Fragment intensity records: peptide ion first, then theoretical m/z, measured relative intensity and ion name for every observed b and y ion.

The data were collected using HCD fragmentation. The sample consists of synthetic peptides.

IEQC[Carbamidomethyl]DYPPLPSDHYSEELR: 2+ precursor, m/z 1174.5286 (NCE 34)
175.119 <20> y_1+
243.134 <13> b_2+
288.203 <23> y_2+
371.193 <17> b_3+
417.246 <7> y_3+
546.288 <5> y_4+
616.781 <13> y_10++
633.320 <9> y_5+
646.250 <14> b_5+
673.323 <4> y_11++
721.849 <9> y_12++
770.376 <79> y_13++
796.384 <15> y_6+
809.313 <6> b_6+
933.442 <71> y_7+
1048.469 <5> y_8+
1135.501 <7> y_9+
1232.554 <100> y_10+
1345.638 <6> y_11+
1442.691 <42> y_12+
1539.744 <90> y_13+
1702.807 <7> y_14+

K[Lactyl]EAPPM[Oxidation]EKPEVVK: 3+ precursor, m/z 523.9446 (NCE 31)
147.113 <51> y_1+
173.128 <87> y_3++
246.181 <17> y_2+
249.632 <2> b_4++
298.158 <11> b_5++
330.166 <71> b_2+
345.250 <9> y_3+
350.224 <1> y_6++
371.676 <2> b_6++
401.203 <49> b_3+
436.197 <2> b_7++
498.256 <8> b_4+
536.789 <23> y_9++
571.345 <36> y_5+
585.315 <100> y_10++
613.292 <6> b_10++
620.834 <31> y_11++
662.826 <1> b_11++
685.355 <4> y_12++
699.440 <5> y_6+
742.344 <4> b_6+
828.483 <10> y_7+
975.518 <4> y_8+
999.482 <2> b_8+
1072.571 <25> y_9+

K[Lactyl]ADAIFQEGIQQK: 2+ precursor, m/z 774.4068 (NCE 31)
147.113 <100> y_1+
272.160 <35> b_2+
275.171 <4> y_2+
387.187 <73> b_3+
403.230 <11> y_3+
516.314 <5> y_4+
571.309 <8> b_5+
573.295 <3> b_10++
573.336 <15> y_5+
637.325 <11> b_11++
674.349 <41> y_12++
702.378 <24> y_6+
830.437 <9> y_7+
975.478 <3> b_8+
977.505 <38> y_8+
1032.500 <10> b_9+
1090.589 <16> y_9+
1145.584 <3> b_10+
1161.626 <10> y_10+
1276.653 <10> y_11+
1347.690 <7> y_12+